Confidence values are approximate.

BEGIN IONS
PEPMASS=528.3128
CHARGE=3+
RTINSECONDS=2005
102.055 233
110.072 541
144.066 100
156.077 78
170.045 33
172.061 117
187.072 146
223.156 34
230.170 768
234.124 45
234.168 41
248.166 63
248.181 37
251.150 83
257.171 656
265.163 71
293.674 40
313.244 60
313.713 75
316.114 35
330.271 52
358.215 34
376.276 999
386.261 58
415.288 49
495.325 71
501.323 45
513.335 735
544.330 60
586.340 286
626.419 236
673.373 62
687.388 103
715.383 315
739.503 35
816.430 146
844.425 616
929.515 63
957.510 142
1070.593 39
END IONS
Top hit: [TMT6plex]-AK[Succinyl]GEEILHK[TMT6plex]
Confidence: 90%
PTMs: a TMT 6/10/11-plex tag on the N-terminus, succinylation on K2 and a TMT 6/10/11-plex tag on K9
Mass error: +2.1 ppm
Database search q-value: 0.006
Protein match: Nebulin (Neb, A0A571BF58)
Position in protein: 1014-1022
Organism: Mus musculus
Precursor neutral mass: 1581.917 Da
Order not fixed by the main ion series: A1-K2
Peak annotations: 376.276 is y1, 230.170 is whole tag, 513.335 is y2, 257.171 is y2^2, 844.425 is b5, 110.072 is immonium H, 715.383 is b4, 586.340 is b3, 626.419 is y3, 102.055 is immonium E, 816.430 is a5, 187.072 is internal-GE, 957.510 is b6, 687.388 is a4, 251.150 is internal-LH, 313.713 is y3^2, 495.325 is y2-18, 265.163 is b2^2, 929.515 is a6, 501.323 is a2, 293.674 is b3^2, 1070.593 is b7, 739.503 is y4, 316.114 is internal-GEE, 223.156 is internal-LH-28

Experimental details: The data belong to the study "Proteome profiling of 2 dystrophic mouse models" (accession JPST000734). Sampled organism(s): Mus musculus. Experimental condition: strain: C57BL/6 background; material: tibialis anterior muscle; health: mixed: healthy and Duchenne muscular dystrophy models; time: 16 weeks of age; multiplexed genotypes: wild type, mdx, mdx52 (3 mice each); fraction: IEF fraction 67. Enzyme used for proteolysis: trypsin. Spectra were recorded on Q Exactive using HCD fragmentation.